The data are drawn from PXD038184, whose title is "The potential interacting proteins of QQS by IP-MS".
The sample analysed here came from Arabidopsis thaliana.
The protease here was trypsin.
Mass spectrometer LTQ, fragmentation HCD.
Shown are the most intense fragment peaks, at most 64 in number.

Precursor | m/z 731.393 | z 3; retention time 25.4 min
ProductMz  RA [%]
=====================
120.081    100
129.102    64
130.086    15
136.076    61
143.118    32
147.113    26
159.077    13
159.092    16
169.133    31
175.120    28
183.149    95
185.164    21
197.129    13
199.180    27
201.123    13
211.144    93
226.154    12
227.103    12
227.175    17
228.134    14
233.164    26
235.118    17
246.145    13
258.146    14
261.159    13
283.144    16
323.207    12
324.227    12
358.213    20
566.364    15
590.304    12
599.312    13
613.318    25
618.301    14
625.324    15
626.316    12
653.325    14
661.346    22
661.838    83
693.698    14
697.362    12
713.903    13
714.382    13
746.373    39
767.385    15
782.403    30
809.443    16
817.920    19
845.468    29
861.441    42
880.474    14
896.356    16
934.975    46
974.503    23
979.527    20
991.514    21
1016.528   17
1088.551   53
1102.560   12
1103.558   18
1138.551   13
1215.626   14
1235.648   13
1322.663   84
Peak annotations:
m/z 175.12: y1 +R
m/z 590.30: y4 +QIC[+71.0371]
m/z 661.35: y5 +A
m/z 845.47: y7 +IA
m/z 974.50: y8 +E
m/z 1088.55: y9 +N
m/z 613.32: y10²⁺ +H
m/z 1322.66: y11 +P
m/z 661.84: y11²⁺
m/z 782.40: y14²⁺ +AGL
m/z 817.92: y15²⁺ +A
m/z 861.44: y16²⁺ +S
m/z 934.98: y17²⁺ +F
m/z 991.51: y18²⁺ +L
m/z 693.70: y19³⁺ +P
m/z 211.14: b2 +IP
m/z 324.23: b3 +L
m/z 653.33: y11-NH3²⁺
m/z 183.15: a2
m/z 159.08: internal SA
m/z 233.16: internal LF-CO
m/z 235.12: internal PH
m/z 261.16: internal LF
m/z 358.21: internal PLF
m/z 120.08: imm(F)
Rank 1: IPLFSAAGLPHNEIAAQIC[+71.0371]R
Posterior probability: 0.70
Neutral mass: 2191.157 Da